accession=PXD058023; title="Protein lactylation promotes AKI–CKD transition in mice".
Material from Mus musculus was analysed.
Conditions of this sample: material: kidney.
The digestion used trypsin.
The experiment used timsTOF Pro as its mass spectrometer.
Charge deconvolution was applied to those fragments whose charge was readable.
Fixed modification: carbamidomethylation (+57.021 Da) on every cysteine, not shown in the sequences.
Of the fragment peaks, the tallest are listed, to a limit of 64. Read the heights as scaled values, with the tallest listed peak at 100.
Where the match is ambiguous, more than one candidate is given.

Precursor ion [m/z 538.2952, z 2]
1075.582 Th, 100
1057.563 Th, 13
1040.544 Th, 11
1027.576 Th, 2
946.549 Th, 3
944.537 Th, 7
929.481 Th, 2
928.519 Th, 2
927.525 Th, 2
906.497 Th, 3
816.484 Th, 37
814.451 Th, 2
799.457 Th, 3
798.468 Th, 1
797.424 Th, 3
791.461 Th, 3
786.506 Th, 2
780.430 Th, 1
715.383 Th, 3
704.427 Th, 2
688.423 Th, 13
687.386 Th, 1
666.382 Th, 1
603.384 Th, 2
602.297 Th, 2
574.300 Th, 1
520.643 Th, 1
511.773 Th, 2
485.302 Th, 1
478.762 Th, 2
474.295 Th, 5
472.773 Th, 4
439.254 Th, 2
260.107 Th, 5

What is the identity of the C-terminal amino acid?
Lysine, symbol K.

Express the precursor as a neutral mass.
Result 1074.576 Da; calc: (m/z − 1.00728) × 2.

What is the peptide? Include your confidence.
MQQK[+86.0368]LVDK
Probability correct: 0.90

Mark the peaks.
b2 = 260.107; y7++ = 472.773; y4 = 474.295; a4 = 574.300; b4 = 602.297; a5 = 687.386; y5 = 688.423; b5 = 715.383; b6-NH3 = 797.424; y6-H2O = 798.468; y6-NH3 = 799.457; b6 = 814.451; y6 = 816.484; y7-NH3 = 927.525; b7 = 929.481; y7 = 944.537; parent = 1075.582

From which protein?
Cathepsin D (Ctsd, P18242), residues 217 to 224 (not unique: other genes encoding it, 1).

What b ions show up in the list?
b2, b4, b5, b6 and b7.